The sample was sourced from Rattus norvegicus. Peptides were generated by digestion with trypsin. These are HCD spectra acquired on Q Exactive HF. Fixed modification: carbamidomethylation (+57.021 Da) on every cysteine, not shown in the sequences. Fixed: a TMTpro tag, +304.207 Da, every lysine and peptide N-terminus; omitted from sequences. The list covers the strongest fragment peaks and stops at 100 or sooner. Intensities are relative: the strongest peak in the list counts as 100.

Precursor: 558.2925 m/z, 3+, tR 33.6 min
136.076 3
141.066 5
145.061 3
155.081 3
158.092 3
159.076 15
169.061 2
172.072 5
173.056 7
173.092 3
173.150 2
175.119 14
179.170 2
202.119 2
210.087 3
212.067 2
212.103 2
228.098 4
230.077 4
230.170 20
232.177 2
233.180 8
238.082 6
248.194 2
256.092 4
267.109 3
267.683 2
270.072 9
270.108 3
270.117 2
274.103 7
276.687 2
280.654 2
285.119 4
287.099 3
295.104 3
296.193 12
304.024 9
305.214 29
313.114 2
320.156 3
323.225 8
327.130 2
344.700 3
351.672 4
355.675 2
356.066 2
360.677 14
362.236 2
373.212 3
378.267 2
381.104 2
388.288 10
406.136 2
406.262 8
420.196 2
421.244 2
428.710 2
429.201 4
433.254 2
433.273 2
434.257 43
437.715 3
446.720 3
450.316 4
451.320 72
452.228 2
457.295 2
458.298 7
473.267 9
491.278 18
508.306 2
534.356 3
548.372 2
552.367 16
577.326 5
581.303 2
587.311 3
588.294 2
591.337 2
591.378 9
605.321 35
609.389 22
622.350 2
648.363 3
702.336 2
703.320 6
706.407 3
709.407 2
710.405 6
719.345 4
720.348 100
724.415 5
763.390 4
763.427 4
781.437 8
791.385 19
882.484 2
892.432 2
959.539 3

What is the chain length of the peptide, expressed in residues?
Length: 11 residues.

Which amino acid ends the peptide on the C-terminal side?
Lysine, K.

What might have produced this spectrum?
EGNDATGDGTK (confidence 99%)

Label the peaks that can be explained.
141.07 [internal TG-H2O] | 145.06 [internal GD-CO] | 155.08 [internal AT-H2O] | 159.08 [internal TG] | 172.07 [internal GN] | 173.06 [internal GD] | 173.09 [internal AT] | 230.08 [internal ND] | 256.09 [internal TGD-H2O] | 267.68 [y2-H2O^2] | 274.10 [internal TGD] | 276.69 [y2^2] | 287.10 [internal GND] | 296.19 [y3-H2O^2] | 305.21 [intact tag] | 406.26 [a1] | 434.26 [b1] | 451.32 [y1] | 473.27 [b2-H2O] | 491.28 [b2] | 534.36 [y2-H2O] | 552.37 [y2] | 577.33 [a3] | 587.31 [b3-H2O] | 588.29 [b3-NH3] | 591.38 [y3-H2O] | 605.32 [b3] | 609.39 [y3] | 702.34 [b4-H2O] | 703.32 [b4-NH3] | 706.41 [y4-H2O] | 720.35 [b4] | 724.42 [y4] | 763.39 [a5] | 763.43 [y5-H2O] | 781.44 [y5] | 791.39 [b5] | 882.48 [y6] | 892.43 [b6]

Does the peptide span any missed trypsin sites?
No site was missed.

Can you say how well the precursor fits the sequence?
The theoretical m/z is 558.2926, which gives an error of -0.2 ppm.